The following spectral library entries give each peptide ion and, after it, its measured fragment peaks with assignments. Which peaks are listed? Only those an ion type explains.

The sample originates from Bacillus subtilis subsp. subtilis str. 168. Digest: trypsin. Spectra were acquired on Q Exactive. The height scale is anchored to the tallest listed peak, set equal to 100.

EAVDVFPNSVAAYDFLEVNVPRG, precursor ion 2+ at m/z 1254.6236
120.081 28 F immonium
187.107 15 internal SV
201.087 28 b2+
212.103 20 internal PN
215.102 36 internal VD
282.146 17 b3-H2O+
286.140 13 internal AVD
299.136 17 internal PNS
300.156 17 b3+
314.172 13 internal VDV
329.193 86 y3+
385.209 12 internal AVDV
397.172 53 b4-H2O+
415.182 100 b4+
428.263 15 y4+
486.254 26 a5+
496.240 18 b5-H2O+
514.251 45 b5+
542.305 38 y5+
641.374 36 y6+
661.319 16 b6+
770.417 31 y7+
1030.571 37 y9+
1145.595 21 y10+
1308.658 40 y11+
1379.689 28 y12+
1450.736 52 y13+
1847.939 97 y17+
P(correct): 99%

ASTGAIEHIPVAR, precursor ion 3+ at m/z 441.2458
110.072 86 H immonium
131.082 94 a2+
141.066 13 b2-H2O+
159.077 100 b2+
169.134 17 internal PV-CO
171.077 11 internal ST-H2O
175.119 45 y1+
189.087 10 internal ST
197.129 10 internal PV
221.643 18 y4++
223.156 18 internal HI-CO
229.130 11 y2-NH3+
230.113 44 internal TGA
242.149 11 internal GAI
246.156 14 y2+
249.098 14 internal EH-H2O
251.151 15 internal HI
267.109 24 internal EH
345.224 15 y3+
380.193 32 internal IEH
425.252 23 y4-NH3+
555.362 73 y5+
692.420 94 y6+
821.464 78 y7+
934.548 35 y8+
1062.604 35 y10+
1163.650 31 y11+
P(correct): 99%

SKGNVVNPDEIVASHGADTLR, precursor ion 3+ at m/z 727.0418
110.072 29 H immonium
175.120 49 y1+
216.134 33 b2+
244.094 20 internal GAD
271.141 28 internal GNV
342.131 29 internal PDE
385.202 24 y7++
389.253 35 y3+
428.718 16 y8++
513.772 17 y10++
632.337 55 y6+
699.378 15 b7+
769.390 18 y7+
797.890 22 y15++
856.421 38 y8+
888.460 49 y17-NH3++
927.463 74 y9+
1026.530 47 y10+
1040.496 16 b10+
1480.733 100 y14+
1693.846 29 y16+
P(correct): 99%